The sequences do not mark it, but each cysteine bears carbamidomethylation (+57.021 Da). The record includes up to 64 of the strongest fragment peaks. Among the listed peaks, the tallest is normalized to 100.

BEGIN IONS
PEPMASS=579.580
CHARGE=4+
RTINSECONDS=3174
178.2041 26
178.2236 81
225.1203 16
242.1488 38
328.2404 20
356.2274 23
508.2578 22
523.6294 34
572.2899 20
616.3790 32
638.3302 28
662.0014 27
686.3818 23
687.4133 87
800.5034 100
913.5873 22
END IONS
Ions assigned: 616.3790 y4, 687.4133 y5 +A, 800.5034 y6 +L, 913.5873 y7 +L, 242.1488 b2 +LQ, 356.2274 y3-H2O, 225.1203 b2-NH3
Rank 1: LQQAAQQHIQQQLLAK[GG]QVK (prob. 0.90)
Modified residues: a diglycine remnant of ubiquitin on K16 | Formula: C100H171N33O30 | Calculated monoisotopic mass: 2314.2870 Da | Matched intensity: 53% | Precursor neutral mass: 2314.291 Da | Order not fixed by the main ion series: L1-Q2, Q3-Q12, K16-K19

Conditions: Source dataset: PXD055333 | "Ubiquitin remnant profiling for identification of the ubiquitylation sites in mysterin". The biological source of the sample is Homo sapiens. Sample conditions: strain: HEK293T; material: cells; genotype: mysterin RING finger mutant (H4014N) overexpression; extract: K-ε-GG ubiquitin remnant peptide enrichment. Cleaved with trypsin. Spectra from Orbitrap Fusion Lumos, fragmentation method HCD.